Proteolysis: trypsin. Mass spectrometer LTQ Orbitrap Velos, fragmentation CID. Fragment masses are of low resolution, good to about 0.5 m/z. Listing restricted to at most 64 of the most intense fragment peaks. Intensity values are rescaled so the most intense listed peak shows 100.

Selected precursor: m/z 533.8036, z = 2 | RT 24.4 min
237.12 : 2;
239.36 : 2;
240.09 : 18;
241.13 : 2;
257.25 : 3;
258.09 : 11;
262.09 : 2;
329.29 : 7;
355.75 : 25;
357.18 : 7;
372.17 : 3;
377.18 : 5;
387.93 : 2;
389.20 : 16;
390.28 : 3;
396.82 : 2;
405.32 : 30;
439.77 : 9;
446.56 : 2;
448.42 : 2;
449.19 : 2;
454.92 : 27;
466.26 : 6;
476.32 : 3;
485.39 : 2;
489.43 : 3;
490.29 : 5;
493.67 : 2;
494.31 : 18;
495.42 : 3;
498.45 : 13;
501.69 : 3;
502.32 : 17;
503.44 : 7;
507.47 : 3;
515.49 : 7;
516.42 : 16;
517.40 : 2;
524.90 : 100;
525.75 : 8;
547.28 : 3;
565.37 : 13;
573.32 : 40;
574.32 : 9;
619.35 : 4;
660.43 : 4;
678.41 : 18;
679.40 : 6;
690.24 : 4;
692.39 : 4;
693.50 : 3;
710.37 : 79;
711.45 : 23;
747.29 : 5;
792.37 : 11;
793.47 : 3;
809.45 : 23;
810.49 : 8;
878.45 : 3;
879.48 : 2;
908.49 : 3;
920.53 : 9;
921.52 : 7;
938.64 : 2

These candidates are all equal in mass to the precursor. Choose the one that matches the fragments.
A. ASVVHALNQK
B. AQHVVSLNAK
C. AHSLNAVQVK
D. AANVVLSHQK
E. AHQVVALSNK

A, sequence ASVVHALNQK.

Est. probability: 0.99
What each peak is: b3-H2O at 240.09; b3 at 258.09; a4 at 329.29; y6++ at 355.75; b4 at 357.18; y3-NH3 at 372.17; y3 at 389.20; y3 iso1 at 390.28; y7++ at 405.32; y8++ at 454.92; a5 at 466.26; b5-H2O at 476.32; b5 at 494.31; b5 iso1 at 495.42; y9++ at 498.45; y4 at 502.32; y4 iso1 at 503.44; p-H2O++ at 524.90; b6-H2O at 547.28; b6 at 565.37; y5 at 573.32; y5 iso1 at 574.32; b7-H2O at 660.43; b7 at 678.41; b7 iso1 at 679.40; y6-H2O at 692.39; y6 at 710.37; y6 iso1 at 711.45; b8 at 792.37; b8 iso1 at 793.47; y7 at 809.45; y7 iso1 at 810.49; y8 at 908.49; b9 at 920.53